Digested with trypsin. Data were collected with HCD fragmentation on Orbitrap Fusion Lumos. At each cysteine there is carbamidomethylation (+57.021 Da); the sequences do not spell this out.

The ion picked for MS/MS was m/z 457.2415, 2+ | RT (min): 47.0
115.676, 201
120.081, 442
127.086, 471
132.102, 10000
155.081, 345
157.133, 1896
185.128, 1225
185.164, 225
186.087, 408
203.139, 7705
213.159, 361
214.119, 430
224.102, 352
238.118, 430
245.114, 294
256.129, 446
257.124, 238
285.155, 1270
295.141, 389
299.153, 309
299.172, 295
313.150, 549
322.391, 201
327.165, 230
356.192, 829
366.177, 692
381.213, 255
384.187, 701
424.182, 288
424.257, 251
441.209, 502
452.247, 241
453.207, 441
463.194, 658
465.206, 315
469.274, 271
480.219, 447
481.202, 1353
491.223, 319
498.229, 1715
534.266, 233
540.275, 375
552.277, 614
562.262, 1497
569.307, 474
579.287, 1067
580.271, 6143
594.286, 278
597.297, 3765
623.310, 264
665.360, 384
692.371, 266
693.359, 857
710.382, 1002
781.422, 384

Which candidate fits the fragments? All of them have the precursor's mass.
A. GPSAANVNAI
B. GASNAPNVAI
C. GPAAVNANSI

Option: A; peptide: GPSAANVNAI.

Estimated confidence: near certain, 99%
Labelled peaks:
  132.102 y(1)
  203.139 y(2)
  580.271 b(7)-NH3
  597.297 b(7)
  498.229 b(6)
  481.202 b(6)-NH3
  285.155 a(4)
  185.128 y(2)-H2O
  579.287 b(7)-H2O
  356.192 a(5)
  384.187 b(5)
  366.177 b(5)-H2O
  313.150 b(4)
  441.209 PSAAN internal
  569.307 a(7)
  127.086 a(2)
  480.219 b(6)-H2O
  256.129 PSA internal
  214.119 a(3)
  238.118 PSA-H2O internal
  186.087 AN internal
  295.141 b(4)-H2O
  540.275 PSAANV internal
  224.102 b(3)-H2O
  155.081 b(2)
  299.172 y(3)-H2O
  257.124 AAN internal
  327.165 PSAA internal